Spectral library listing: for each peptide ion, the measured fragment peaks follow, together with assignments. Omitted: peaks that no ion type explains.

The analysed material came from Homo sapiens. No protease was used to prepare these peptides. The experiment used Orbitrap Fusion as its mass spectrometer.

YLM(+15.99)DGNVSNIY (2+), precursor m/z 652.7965
136.075,20% <Y immonium>
182.080,19% <y1>
200.139,4% <int(NI-CO)>
202.081,4% <int(SN)>
228.135,3% <int(NI)>
249.159,7% <a2>
263.069,3% <int(M(+15.99)D)>
277.154,3% <b2>
295.164,9% <y2>
315.165,3% <int(SNI)>
424.188,5% <b3>
434.132,3% <int(M(+15.99)DGN)>
496.237,7% <y4>
539.213,4% <b4>
595.307,3% <y5>
596.239,3% <b5>
643.783,3% <precursor-H2O++>
710.279,20% <b6>
781.351,3% <a7>
792.322,8% <b7-NH3>
809.344,24% <b7>
878.366,8% <b8-H2O>
896.377,8% <b8>
992.412,18% <b9-H2O>
993.396,11% <b9-NH3>
1010.418,54% <b9>
1095.510,16% <a10>
1106.472,4% <b10-NH3>
1123.501,100% <b10>
Probability correct: 99%

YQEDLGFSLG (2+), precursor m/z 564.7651
84.045,7% <E-H2O immonium>
86.097,100% <L/I immonium>
101.072,8% <Q immonium>
120.081,43% <F immonium>
136.077,61% <Y immonium>
173.130,13% <int(SL-CO)>
189.125,17% <y2>
201.125,16% <int(SL)>
258.110,4% <int(QE)>
274.120,6% <b2-H2O>
275.105,3% <b2-NH3>
276.158,8% <y3>
292.131,14% <b2>
355.125,3% <int(QED-H2O)>
373.138,4% <int(QED)>
405.216,3% <y4-H2O>
421.176,3% <b3>
480.250,9% <y5>
536.205,7% <b4>
593.330,4% <y6>
649.288,17% <b5>
706.309,14% <b6>
853.380,27% <b7>
922.402,48% <b8-H2O>
940.412,43% <b8>
1035.488,52% <b9-H2O>
Probability correct: 99%

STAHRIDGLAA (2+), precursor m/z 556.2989
86.097,4% <L/I immonium>
110.071,2% <H immonium>
161.092,2% <y2>
171.077,1% <b2-H2O>
419.713,2% <b8++>
502.767,1% <b10-H2O++>
781.395,3% <b7>
838.417,4% <b8>
852.466,1% <y8>
923.504,10% <y9>
951.498,8% <b9>
1022.535,3% <b10>
1111.588,100% <precursor>
Probability correct: 99%